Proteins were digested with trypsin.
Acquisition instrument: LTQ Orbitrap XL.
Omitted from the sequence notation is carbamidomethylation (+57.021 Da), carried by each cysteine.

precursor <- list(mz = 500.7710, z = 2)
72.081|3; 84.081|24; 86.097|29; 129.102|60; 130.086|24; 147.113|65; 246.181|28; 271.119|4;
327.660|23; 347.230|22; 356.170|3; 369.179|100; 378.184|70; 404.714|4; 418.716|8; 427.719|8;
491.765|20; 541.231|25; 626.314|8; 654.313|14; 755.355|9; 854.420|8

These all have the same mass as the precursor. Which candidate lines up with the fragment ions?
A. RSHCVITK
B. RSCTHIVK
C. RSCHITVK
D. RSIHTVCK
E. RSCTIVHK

C, that is, RSCHITVK.

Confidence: highly likely, 95%
Fragment matches:
72.081  imm. V
84.081  imm. K-NH3
86.097  imm. L/I
129.102  y1-H2O
130.086  y1-NH3
147.113  y1
246.181  y2
271.119  b4(2+)
327.660  b5(2+)
347.230  y3
369.179  b6-H2O(2+)
378.184  b6(2+)
418.716  b7-H2O(2+)
427.719  b7(2+)
491.765  p-H2O(2+)
541.231  b4
626.314  a5
654.313  b5
755.355  b6
854.420  b7